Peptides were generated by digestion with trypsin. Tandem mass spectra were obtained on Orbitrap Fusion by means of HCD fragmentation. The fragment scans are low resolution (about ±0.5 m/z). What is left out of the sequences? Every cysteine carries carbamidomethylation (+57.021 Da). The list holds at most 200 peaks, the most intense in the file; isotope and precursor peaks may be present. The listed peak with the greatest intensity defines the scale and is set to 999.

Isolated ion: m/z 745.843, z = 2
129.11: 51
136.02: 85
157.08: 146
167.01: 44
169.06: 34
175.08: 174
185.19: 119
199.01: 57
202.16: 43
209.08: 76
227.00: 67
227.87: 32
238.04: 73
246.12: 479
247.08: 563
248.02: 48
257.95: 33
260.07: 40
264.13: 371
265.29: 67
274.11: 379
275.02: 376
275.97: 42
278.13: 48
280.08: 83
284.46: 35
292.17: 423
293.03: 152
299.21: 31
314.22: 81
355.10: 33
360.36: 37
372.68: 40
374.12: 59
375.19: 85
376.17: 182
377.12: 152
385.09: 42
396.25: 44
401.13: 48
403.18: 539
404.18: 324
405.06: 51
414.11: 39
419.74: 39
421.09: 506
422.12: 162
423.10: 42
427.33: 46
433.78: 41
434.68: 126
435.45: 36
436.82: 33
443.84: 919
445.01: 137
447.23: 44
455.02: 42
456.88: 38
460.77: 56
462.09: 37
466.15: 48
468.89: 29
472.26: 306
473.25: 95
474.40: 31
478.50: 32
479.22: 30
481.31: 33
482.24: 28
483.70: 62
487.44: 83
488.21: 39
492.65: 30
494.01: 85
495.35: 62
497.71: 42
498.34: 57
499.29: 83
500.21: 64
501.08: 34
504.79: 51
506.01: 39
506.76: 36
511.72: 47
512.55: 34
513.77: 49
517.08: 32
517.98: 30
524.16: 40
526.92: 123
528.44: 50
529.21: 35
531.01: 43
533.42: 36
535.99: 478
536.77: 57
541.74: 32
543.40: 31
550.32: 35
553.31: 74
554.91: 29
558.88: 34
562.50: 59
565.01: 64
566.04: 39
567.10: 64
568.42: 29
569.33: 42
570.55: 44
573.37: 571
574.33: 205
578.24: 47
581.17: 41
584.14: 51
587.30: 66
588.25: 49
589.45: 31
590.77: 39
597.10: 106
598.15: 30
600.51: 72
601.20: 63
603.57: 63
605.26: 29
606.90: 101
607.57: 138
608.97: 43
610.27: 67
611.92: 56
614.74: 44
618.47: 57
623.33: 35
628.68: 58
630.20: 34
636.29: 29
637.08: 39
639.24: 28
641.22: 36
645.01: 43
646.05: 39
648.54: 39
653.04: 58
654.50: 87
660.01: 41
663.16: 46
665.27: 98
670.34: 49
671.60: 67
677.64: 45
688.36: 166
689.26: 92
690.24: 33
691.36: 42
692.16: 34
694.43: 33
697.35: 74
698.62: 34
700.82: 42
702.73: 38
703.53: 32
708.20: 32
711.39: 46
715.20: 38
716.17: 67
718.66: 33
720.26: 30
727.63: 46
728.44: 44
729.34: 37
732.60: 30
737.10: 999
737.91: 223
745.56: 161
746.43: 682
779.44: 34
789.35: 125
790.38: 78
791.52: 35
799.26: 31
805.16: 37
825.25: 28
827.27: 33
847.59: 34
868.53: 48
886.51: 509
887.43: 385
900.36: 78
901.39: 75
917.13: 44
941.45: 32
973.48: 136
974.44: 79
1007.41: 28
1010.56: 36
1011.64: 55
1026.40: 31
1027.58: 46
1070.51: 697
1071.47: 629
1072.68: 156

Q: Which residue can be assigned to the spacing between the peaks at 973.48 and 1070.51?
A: The two peaks differ by 97.03; this matches proline (P), residue mass 97.05.

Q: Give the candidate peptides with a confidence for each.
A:
* QYEPSPTDTPEAR: high

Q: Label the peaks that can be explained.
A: 737.10: precursor-H2O++; 443.84: y8++; 1070.51: y10+; 573.37: y5+; 403.18: b3-H2O+; 886.51: y8+; 421.09: b3+; 246.12: y2+; 535.99: y10++; 292.17: b2+; 274.11: b2-H2O+; 264.13: a2+; 472.26: y4+; 574.33: y5+ iso1; 175.08: y1+; 688.36: y6+; 422.12: b3+ iso1; 157.08: y1-H2O+; 973.48: y9+; 434.68: y8-H2O++; 789.35: y7+; 526.92: y10-H2O++; 473.25: y4+ iso1; 689.26: y6+ iso1; 136.02: immonium Y; 375.19: y3+; 487.44: y9++; 974.44: y9+ iso1; 790.38: y7+ iso1; 900.36: b8-H2O+; 587.30: b5-H2O+; 670.34: y6-H2O+; 605.26: b5+

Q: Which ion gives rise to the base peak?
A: At m/z 737.10: precursor-H2O++, corresponding to the whole peptide after loss of water.

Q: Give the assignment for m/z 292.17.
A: The ion at m/z 292.17 is b2+, corresponding to the first 2 residues (QY), charge 1+.

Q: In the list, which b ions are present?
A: b2, b3 and b5.